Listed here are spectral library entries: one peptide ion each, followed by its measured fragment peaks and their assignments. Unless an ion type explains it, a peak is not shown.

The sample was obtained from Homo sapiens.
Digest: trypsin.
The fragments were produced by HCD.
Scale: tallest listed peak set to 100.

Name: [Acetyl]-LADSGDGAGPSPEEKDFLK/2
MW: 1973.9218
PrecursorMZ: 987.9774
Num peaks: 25
120.082 7 Imm-F
130.088 8 y(1)-NH3
147.114 17 y(1)
156.104 7 b(1)
227.139 10 b(2)
260.198 17 y(2)
342.168 10 b(3)
407.267 36 y(3)
429.200 21 b(4)
468.212 14 b(5)-H2O
522.298 14 y(4)
623.818 11 y(11)^2
650.394 12 y(5)
658.269 20 b(7)
687.859 100 y(13)^2
779.433 14 y(6)
817.395 73 y(16)^2
910.421 37 y(18)^2
978.979 47 precursor-H2O^2
1005.533 35 y(8)
1189.637 36 y(10)
1246.652 77 y(11)
1546.751 12 y(15)
1715.767 19 b(17)
1828.817 12 b(18)
Certainty: almost certain, 99%

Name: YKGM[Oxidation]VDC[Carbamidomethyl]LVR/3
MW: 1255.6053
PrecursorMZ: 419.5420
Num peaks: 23
112.087 8 Imm-R-NH3
133.043 17 Imm-C(cam)
136.076 100 Imm-Y
158.093 9 y(1)-NH3
175.119 82 y(1)
185.165 12 int LV-CO
205.063 12 int GM[Oxidation]
213.160 4 int LV
246.127 10 int C[Carbamidomethyl]L-CO
248.615 6 b(4)^2
257.161 12 y(2)-NH3
274.123 7 int C[Carbamidomethyl]L
274.157 5 y(4)^2
274.187 71 y(2)
292.166 12 b(2)
387.270 42 y(3)
496.223 18 b(4)
530.277 9 y(4)-NH3
547.305 73 y(4)
567.297 6 a(5)
595.294 4 b(5)
644.319 9 y(5)-H2O
662.329 29 y(5)
Certainty: almost certain, 98%

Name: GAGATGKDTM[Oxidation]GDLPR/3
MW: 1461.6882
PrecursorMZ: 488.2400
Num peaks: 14
129.067 99 b(2)
175.120 98 y(1)
186.089 40 b(3)
272.175 26 y(2)
385.259 91 y(3)
553.274 73 y(10)^2
557.306 44 y(5)
603.796 81 y(11)^2
604.301 82 y(11)^2 M+1
635.829 38 y(13)-CH4SO^2
639.315 29 y(12)^2
658.815 27 y(13)-H2O^2
667.831 100 y(13)^2
805.403 35 y(7)
Certainty: almost certain, 99%

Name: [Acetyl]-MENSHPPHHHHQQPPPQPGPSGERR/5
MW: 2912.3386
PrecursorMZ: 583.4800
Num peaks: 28
102.056 26 Imm-E
104.054 64 Imm-M
110.073 65 Imm-H
112.088 7 Imm-R-NH3
146.065 84 a(1)
174.060 39 b(1)
175.120 36 y(1)
420.228 7 int QPPP
428.228 99 y(8)^2
468.188 7 int ENSH
483.254 21 y(9)-H2O^2
540.785 52 y(10)^2
556.622 7 y(15)^3
556.956 14 y(15)^3 M+1
589.311 41 y(11)^2
637.839 100 y(12)^2
692.296 7 b(11)^2
693.357 16 y(13)-NH3^2
693.682 19 y(18)^3
726.033 15 y(19)^3
726.364 32 y(19)^3 M+1
756.327 17 b(12)^2
757.387 15 y(14)-NH3^2
765.899 17 y(14)^2
820.356 21 b(13)^2
834.430 23 y(15)^2
855.450 34 y(8)
902.957 19 y(16)^2
Certainty: almost certain, 99%